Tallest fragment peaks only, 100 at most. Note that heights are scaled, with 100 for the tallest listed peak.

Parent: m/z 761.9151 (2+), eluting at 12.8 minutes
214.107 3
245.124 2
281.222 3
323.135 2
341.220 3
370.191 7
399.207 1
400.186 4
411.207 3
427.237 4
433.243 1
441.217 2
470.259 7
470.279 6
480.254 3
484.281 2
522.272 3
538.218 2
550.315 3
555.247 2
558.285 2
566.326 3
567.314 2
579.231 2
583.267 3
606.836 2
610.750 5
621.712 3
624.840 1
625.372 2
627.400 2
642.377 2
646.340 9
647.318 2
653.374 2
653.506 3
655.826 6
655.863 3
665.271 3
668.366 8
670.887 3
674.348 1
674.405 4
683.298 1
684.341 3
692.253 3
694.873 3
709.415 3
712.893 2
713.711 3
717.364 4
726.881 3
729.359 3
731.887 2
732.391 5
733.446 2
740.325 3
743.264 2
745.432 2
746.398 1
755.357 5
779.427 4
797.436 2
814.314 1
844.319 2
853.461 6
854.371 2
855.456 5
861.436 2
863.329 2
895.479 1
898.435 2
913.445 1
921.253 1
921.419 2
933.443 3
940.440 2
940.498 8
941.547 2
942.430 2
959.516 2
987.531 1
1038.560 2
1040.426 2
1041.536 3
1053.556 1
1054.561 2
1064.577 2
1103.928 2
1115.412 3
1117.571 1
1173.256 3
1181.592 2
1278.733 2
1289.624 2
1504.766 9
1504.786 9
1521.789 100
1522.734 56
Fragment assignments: [(470.28, "y4"), (567.31, "y5"), (668.37, "y6"), (853.46, "y8"), (427.24, "y8(2+)"), (940.50, "y9"), (655.83, "y12(2+)"), (470.26, "b4"), (855.46, "b8"), (1053.56, "b10"), (647.32, "y12-NH3(2+)"), (566.33, "b5-NH3"), (1054.56, "b10+i")]
Peptide candidates:
* VLEQLSGQTPVHSK (90%)
Molecular formula: C66H111N19O22; Error: +0.4 ppm; Bond coverage: 7 of 13; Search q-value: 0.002

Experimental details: Proteolysis: trypsin. Mass spectrometer autoflex, fragmentation CID.